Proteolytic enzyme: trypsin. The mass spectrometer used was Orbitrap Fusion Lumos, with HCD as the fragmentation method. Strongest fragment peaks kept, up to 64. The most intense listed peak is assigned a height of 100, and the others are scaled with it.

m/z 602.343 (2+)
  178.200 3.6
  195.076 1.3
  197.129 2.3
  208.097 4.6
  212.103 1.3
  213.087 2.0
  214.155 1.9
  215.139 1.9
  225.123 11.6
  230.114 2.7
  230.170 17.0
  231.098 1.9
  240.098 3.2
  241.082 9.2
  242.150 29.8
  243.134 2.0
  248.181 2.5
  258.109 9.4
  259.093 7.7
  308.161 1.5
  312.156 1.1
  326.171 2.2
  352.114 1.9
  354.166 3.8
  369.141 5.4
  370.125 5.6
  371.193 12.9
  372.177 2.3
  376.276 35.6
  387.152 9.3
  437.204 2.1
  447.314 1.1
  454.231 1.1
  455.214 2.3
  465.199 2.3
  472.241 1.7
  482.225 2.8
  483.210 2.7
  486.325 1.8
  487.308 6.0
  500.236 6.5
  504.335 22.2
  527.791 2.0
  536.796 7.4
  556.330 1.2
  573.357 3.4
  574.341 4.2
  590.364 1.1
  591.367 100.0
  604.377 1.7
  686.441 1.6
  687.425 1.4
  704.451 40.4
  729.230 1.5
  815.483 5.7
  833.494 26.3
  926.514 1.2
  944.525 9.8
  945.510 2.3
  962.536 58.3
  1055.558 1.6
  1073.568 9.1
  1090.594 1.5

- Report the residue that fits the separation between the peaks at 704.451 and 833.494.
  The match is glutamate (E): gap 129.043, residue mass 129.043.

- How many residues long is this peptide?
  It has 8 residues.

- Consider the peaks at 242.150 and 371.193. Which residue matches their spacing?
  The two peaks differ by 129.043; this matches glutamate (E), residue mass 129.043.

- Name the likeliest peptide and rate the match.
  QIEEQTVK[TMT6plex] (prob. 90%); else IQEEQTVK[TMT6plex] (prob. 10%)

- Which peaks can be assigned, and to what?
  m/z 376.276: y1
m/z 704.451: y4
m/z 833.494: y5
m/z 962.536: y6
m/z 242.150: b2
m/z 371.193: b3
m/z 500.236: b4
m/z 686.441: y4-H2O
m/z 687.425: y4-NH3
m/z 815.483: y5-H2O
m/z 944.525: y6-H2O
m/z 945.510: y6-NH3
m/z 225.123: b2-NH3
m/z 354.166: b3-NH3
m/z 482.225: b4-H2O
m/z 483.210: b4-NH3
m/z 214.155: a2
m/z 472.241: a4
m/z 212.103: int. QT-H2O
m/z 215.139: int. IE-CO
m/z 230.114: int. QT
m/z 231.098: int. EE-CO
m/z 240.098: int. EQ-H2O
m/z 241.082: int. EE-H2O
m/z 243.134: int. IE
m/z 258.109: int. EQ
m/z 259.093: int. EE
m/z 369.141: int. EEQ-H2O
m/z 372.177: int. IEE
m/z 387.152: int. EEQ
m/z 230.170: intact tag

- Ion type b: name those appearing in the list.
  b2, b3 and b4.

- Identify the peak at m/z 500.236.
  m/z 500.236 is b4: the first 4 residues (QIEE), charge 1+.